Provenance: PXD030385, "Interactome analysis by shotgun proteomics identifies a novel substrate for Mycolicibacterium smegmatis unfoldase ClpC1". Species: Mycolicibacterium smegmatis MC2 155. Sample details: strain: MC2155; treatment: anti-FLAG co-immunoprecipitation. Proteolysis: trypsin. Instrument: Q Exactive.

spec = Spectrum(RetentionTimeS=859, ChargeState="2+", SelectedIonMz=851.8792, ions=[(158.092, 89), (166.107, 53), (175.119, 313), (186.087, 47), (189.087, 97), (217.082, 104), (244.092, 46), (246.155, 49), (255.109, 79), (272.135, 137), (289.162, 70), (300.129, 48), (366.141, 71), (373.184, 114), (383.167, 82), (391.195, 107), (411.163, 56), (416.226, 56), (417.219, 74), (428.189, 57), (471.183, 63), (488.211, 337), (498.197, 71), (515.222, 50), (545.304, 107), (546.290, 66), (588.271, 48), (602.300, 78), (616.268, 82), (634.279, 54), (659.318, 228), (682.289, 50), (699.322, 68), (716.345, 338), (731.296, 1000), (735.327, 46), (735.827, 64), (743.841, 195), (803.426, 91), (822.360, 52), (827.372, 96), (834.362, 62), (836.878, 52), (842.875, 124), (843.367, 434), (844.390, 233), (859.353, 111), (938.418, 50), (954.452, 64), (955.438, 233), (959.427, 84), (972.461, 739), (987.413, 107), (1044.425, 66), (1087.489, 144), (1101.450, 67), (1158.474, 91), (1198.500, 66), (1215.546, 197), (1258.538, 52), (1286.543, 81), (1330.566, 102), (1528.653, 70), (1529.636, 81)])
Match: SERDQDQQGGGQQNR
Confidence in the match: 0.99
Chemical formula: C63H103N27O29 | Matched intensity: 78% | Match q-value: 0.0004 | Protein match: Transcription termination factor Rho (rho, I7G6F1) | Protein positions: 240-254
Annotation:
* 731.296 = b6
* 972.461 = y9
* 843.367 = p-NH3 2+
* 716.345 = y7
* 488.211 = b4
* 175.119 = y1
* 955.438 = y9-NH3
* 659.318 = y6
* 1215.546 = y11
* 743.841 = y13 2+
* 1087.489 = y10
* 272.135 = y2-NH3
* 842.875 = p-H2O 2+
* 373.184 = b3
* 859.353 = b7
* 987.413 = b8
* 217.082 = b2
* 1330.566 = y12
* 189.087 = a2
* 827.372 = y8-NH3
* 1158.474 = b11
* 158.092 = y1-NH3
* 616.268 = b5
* 1286.543 = b12
* 602.300 = y5
* 417.219 = y3
* 289.162 = y2
* 699.322 = y7-NH3
* 1101.450 = b10
* 1044.425 = b9
* 735.827 = y13-NH3 2+ isotope
* 471.183 = b4-NH3
* 428.189 = int GQQN
* 1258.538 = a12
* 515.222 = int RDQD
* 588.271 = a5
* 300.129 = int QGGG
* 186.087 = int QG
* 244.092 = int DQ
* 735.327 = y13-NH3 2+